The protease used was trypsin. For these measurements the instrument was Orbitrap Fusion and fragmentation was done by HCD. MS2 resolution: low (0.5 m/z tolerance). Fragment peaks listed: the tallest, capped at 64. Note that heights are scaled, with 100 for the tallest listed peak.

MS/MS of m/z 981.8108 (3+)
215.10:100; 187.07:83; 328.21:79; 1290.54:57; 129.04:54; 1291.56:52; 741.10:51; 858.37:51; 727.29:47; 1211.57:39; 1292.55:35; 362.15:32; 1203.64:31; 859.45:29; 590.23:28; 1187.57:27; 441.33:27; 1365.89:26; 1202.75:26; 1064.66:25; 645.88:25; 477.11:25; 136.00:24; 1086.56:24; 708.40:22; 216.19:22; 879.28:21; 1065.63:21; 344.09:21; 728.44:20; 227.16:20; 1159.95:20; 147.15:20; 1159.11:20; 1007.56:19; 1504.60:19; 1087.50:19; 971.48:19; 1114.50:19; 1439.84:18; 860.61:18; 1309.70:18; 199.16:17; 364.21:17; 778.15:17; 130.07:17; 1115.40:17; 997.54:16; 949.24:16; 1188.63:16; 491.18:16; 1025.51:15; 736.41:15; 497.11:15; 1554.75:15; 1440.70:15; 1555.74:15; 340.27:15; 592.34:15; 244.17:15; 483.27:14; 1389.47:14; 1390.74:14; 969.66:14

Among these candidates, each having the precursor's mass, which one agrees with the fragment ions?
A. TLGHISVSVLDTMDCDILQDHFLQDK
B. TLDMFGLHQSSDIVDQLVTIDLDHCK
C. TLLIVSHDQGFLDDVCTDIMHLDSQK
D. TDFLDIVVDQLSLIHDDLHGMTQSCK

Choice C, TLLIVSHDQGFLDDVCTDIMHLDSQK.

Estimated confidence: confident
Peak assignments:
b2	215.10
a2	187.07
b3	328.21
y11	1290.54
y1-H2O	129.04
y7	858.37
y6	727.29
b11	1211.57
y3	362.15
y7 isotope	859.45
y5	590.23
y10	1187.57
b4	441.33
y21^2+	1202.75
b10	1064.66
y11^2+	645.88
y4	477.11
y9	1086.56
b16^2+ or b8	879.28
b10 isotope	1065.63
y3-H2O	344.09
y6 isotope	728.44
y1	147.15
y20^2+	1159.11
b9	1007.56
y13	1504.60
y9 isotope	1087.50
y8	971.48
b13	1439.84
y6^2+	364.21
b14^2+	778.15
y10 isotope	1188.63
a7	736.41
b14	1554.75
b13 isotope	1440.70
b14 isotope	1555.74
y12	1389.47